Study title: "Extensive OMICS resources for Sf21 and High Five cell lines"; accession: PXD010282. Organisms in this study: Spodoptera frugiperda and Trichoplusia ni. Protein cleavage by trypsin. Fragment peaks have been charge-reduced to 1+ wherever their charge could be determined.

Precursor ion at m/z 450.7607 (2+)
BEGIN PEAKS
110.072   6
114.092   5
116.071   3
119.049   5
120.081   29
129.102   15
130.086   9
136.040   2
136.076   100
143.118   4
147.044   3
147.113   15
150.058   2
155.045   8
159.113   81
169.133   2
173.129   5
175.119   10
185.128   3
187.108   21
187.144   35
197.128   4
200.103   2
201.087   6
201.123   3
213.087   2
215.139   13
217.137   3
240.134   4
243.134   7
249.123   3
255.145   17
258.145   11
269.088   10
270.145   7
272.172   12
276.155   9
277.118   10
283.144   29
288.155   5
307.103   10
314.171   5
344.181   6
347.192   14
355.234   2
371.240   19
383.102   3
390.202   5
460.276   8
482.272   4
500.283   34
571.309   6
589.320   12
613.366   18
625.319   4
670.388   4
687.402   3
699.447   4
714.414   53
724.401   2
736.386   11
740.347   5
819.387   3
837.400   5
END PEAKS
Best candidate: SVTLEVPR
Reliability: 99%
PTMs: none
Chemical formula: C39H69N11O13
Precursor error: -0.9 ppm
Cleavages seen: 6 of 7
Residues the ladder does not order: S1-V2
What each peak is:
159.113,a2
175.119,y1
187.108,b2
255.145,y2-NH3
270.145,b3-H2O
272.172,y2
288.155,b3
344.181,internal TLE
371.240,y3
482.272,y4-H2O
500.283,y4
613.366,y5
714.414,y6